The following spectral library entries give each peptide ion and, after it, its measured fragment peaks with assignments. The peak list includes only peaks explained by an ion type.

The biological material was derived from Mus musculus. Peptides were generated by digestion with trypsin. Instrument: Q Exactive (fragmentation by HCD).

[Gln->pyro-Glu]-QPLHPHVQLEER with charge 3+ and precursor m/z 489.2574
101.071 72 immonium Q
102.055 248 immonium E
110.072 999 immonium H
175.119 371 y1
181.097 182 a2
207.125 90 int. HP-CO
209.092 169 b2
223.155 260 int. LH-CO
228.134 58 int. VQ
235.119 580 int. HP
251.150 59 int. LH
304.162 347 y2
347.176 175 b6²⁺
382.201 288 y9³⁺
396.710 46 b7²⁺
431.240 383 a4
433.203 152 y3
447.232 44 y7-NH3²⁺
455.741 342 y7²⁺
459.236 372 b4
460.738 192 b8²⁺
495.262 49 y8-H2O²⁺
495.767 51 y8-H2O²⁺ isotope
504.267 639 y8²⁺
546.289 289 y4
657.324 85 y5-NH3
674.346 415 y5
693.345 287 b6
773.416 318 y6
910.472 58 y7
Posterior probability: 99%

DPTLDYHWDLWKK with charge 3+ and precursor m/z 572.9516
110.072 364 immonium H
129.102 999 y1-H2O
130.086 228 y1-NH3
136.076 361 immonium Y
147.113 453 y1
159.092 322 immonium W
185.092 618 a2
187.144 204 int. TL-CO
195.077 58 b2-H2O
197.128 51 int. TL-H2O
213.088 227 b2
215.139 37 int. TL
275.208 130 y2
296.122 65 b3-H2O
301.128 71 int. YH
314.136 65 b3
330.164 42 int. TLD
461.288 75 y3
506.774 151 y7²⁺
534.607 58 y12³⁺
588.304 267 y8²⁺
645.813 260 y9²⁺
702.357 211 y10²⁺
743.880 40 y11-H2O²⁺
752.885 290 y11²⁺
875.477 206 y6
Posterior probability: 99%